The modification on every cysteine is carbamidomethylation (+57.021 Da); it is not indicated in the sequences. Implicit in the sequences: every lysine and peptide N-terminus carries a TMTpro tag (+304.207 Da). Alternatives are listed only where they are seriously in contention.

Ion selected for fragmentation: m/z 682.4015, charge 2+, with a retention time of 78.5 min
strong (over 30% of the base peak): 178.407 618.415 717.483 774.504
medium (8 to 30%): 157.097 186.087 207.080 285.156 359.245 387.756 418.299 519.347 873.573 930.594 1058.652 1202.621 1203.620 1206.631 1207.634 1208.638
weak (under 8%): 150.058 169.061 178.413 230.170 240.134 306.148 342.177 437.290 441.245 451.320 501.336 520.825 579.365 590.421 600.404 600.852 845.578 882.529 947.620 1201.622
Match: ITVVGVGQVGM (99%)
PTMs: only the fixed ones
Elemental formula: C54[13C]7H107N13[15N]2O17S
Calculated mass: 1362.7866 Da
Precursor error: +1.4 ppm
Explained intensity: 66%
Cleavages seen: 10 of 10
Protein: L-lactate dehydrogenase B chain (LDHB, P07195)
Protein positions: 24-34
Protein's organism: Homo sapiens
Neutral mass: 1362.788 Da
Order not fixed by the main ion series: none
Interpreted peaks: b(5) 774.50, b(3) 618.42, b(4) 717.48, b(6) 873.57, b(7) 930.59, b(1) 418.30, internal GQ 186.09, b(2) 519.35, b(8) 1058.65, y(2) 207.08, internal VG 157.10, internal VGQ 285.16, b(3)-H2O 600.40, y(3) 306.15, y(1) 150.06, a(3) 590.42, a(6) 845.58, internal GVGQ 342.18, b(2)-H2O 501.34

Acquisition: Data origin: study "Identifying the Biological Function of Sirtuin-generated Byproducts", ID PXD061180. The specimen is from Homo sapiens. Experimental condition: strain: HCT116; material: cell lysate; extract: soluble fraction after 48-58 °C heat gradient; multiplexed treatments: water control, O-acetyl-ADP-ribose, ADP-ribose, nicotinamide, NAD, AMP (1 mM each). Proteins were subjected to digestion with trypsin. Spectra were recorded on Orbitrap Fusion Lumos using HCD fragmentation.